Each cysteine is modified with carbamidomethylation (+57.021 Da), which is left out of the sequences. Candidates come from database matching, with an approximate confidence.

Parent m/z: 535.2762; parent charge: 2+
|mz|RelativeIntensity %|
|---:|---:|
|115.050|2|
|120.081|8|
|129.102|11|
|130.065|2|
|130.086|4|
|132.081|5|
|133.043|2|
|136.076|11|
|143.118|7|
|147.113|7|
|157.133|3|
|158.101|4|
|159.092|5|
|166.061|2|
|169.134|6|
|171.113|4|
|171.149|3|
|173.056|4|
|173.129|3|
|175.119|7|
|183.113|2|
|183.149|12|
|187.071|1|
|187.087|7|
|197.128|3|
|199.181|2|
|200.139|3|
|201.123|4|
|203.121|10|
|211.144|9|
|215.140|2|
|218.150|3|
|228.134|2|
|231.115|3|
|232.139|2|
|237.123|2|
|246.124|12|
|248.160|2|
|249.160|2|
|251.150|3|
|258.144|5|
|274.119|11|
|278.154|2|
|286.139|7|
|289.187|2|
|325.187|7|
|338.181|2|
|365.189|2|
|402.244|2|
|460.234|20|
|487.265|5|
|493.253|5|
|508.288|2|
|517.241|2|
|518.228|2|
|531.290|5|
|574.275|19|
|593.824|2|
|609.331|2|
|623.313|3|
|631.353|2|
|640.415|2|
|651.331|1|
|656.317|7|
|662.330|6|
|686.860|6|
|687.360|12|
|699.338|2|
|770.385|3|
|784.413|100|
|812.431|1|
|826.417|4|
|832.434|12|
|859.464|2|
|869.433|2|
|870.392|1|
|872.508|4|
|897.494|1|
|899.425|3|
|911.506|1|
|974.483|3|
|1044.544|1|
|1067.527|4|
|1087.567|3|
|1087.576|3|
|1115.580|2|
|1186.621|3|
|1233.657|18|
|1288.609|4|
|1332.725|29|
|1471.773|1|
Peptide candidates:
  DGLPLNPMGR 0.99
Chemical formula: C45H76N14O14S
Theoretical neutral mass: 1068.5386 Da
Matched intensity: 35%
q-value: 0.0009
Source protein: Transient receptor potential cation channel subfamily M member-like 2 (TRPM2, A7T1N0)
Protein's organism: Nematostella vectensis
Neutral mass: 1068.538 Da
Residues the ladder does not order: D1-G2, P7-M8
Annotation: 175.119: y1 +R, 232.139: y2 +G, 460.234: y4 +PM, 574.275: y5 +N, 687.360: y6 +L, 784.413: y7 +P, 897.494: y8 +L, 173.056: b2 +DG, 286.139: b3 +L, 258.144: a3, 325.187: int(PLN)

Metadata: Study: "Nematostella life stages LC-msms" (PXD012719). organism=Nematostella vectensis. The protein sample was treated with trypsin for digestion. The instrument in this experiment was Q Exactive. Where isotope peaks gave a fragment's charge, it was converted to its singly charged m/z.